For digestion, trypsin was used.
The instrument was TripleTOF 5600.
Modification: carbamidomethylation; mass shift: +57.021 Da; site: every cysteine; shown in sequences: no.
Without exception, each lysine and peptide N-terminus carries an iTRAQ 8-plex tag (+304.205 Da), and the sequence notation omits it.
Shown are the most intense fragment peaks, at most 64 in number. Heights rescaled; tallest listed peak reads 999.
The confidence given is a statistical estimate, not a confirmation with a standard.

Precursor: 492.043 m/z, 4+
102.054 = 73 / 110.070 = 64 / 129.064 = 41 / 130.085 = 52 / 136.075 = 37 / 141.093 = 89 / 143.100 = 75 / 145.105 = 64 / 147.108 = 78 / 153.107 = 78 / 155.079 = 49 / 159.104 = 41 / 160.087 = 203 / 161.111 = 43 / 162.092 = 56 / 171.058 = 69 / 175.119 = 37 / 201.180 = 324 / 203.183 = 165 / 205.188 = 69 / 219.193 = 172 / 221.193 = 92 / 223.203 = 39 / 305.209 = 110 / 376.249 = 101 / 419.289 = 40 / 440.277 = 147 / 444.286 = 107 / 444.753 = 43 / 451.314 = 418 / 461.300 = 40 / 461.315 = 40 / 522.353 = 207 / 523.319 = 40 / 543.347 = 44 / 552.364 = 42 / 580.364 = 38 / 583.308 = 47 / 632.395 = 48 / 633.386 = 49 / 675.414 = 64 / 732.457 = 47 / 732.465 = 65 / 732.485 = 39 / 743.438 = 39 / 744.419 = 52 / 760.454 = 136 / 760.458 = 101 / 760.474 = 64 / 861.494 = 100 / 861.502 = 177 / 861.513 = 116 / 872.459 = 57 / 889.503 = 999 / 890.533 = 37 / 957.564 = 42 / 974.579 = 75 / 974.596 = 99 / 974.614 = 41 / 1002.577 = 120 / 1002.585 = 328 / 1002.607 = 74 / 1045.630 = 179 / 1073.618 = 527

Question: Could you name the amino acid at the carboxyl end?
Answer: Lysine, written K.

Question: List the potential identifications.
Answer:
  RVAEELALEQAK - very strong, 99%

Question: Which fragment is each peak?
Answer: 102.054 [imm E], 305.209 [intact tag], 451.314 [y(1)], 461.315 [b(1)], 522.353 [y(2)], 543.347 [b(2)-NH3], 633.386 [y(3)-NH3], 732.465 [a(4)], 743.438 [b(4)-NH3], 744.419 [y(11)-NH3^2], 760.458 [b(4)], 861.502 [a(5)], 889.503 [b(5)], 1002.585 [b(6)], 1045.630 [a(7)], 1073.618 [b(7)]